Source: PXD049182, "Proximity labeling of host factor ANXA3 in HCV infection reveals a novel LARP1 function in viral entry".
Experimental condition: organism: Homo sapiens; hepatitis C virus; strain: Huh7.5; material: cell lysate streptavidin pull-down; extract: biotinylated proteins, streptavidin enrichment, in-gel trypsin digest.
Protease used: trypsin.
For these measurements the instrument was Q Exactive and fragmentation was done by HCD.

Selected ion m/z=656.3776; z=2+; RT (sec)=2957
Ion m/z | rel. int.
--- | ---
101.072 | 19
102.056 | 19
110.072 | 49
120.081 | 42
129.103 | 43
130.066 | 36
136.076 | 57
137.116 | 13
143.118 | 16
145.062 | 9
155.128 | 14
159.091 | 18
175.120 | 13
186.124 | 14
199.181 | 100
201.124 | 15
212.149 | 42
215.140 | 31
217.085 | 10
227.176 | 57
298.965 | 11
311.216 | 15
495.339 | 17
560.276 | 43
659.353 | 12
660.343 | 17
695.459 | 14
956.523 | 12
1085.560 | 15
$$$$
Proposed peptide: LLETC(+57.02)SIALVGK(+8.01) (confident, 99%)
Modifications: carbamidomethylation on C5 and a heavy SILAC label on K12
Molecular formula: C51[13C]6H102N12[15N]2O18S
Calculated monoisotopic mass: 1310.7359 Da
Precursor mass error: +3.6 ppm
Cleavages seen: 7 of 11
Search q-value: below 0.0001
Protein match: CTP synthase 1 (CTPS1, P17812)
Order taken from the database: T4-C5, S6-I7, A8-L9
What each peak is:
102.056  imm E
137.116  y1-H2O
155.128  y1
199.181  a2
212.149  y2
227.176  b2
311.216  y3
495.339  y5
695.459  y7
956.523  y9
1085.560  y10